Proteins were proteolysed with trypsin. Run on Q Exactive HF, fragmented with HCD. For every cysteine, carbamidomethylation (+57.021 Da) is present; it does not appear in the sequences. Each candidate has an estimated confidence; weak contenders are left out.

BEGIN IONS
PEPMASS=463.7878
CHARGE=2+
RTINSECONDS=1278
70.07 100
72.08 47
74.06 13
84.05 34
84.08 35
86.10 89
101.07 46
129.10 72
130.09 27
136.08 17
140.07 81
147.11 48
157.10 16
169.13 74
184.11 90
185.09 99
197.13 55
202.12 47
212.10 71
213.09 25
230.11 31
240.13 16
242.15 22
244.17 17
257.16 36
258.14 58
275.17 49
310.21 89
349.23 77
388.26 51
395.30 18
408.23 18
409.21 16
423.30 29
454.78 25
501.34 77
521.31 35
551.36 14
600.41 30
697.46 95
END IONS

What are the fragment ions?
y1 (147.11); y2 (275.17); y3 (388.26); y4 (501.34); y5 (600.41); y6 (697.46); y6++ (349.23); b2 (230.11); y1-H2O (129.10); y1-NH3 (130.09); y2-H2O (257.16); y2-NH3 (258.14); b2-H2O (212.10); b2-NH3 (213.09); b4-H2O (408.23); b4-NH3 (409.21); b5-H2O (521.31); a1 (101.07); a2 (202.12); precursor-H2O++ (454.78); internal PV-CO (169.13); internal PV (197.13); internal IQ (242.15); internal PVL (310.21); internal PVLI (423.30); internal PVLIQ (551.36); immonium P (70.07); immonium V (72.08); immonium T (74.06); immonium Q-NH3 (84.05); immonium K-NH3 (84.08); immonium L/I (86.10)

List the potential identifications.
QTPVLIQK
Confidence: 99%

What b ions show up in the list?
b2.

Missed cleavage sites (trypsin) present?
No.

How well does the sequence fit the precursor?
Calculated m/z: 463.7871; error: +1.5 ppm.

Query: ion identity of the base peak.
The ion immonium P gives the peak at m/z 70.07; it corresponds to the immonium ion of proline.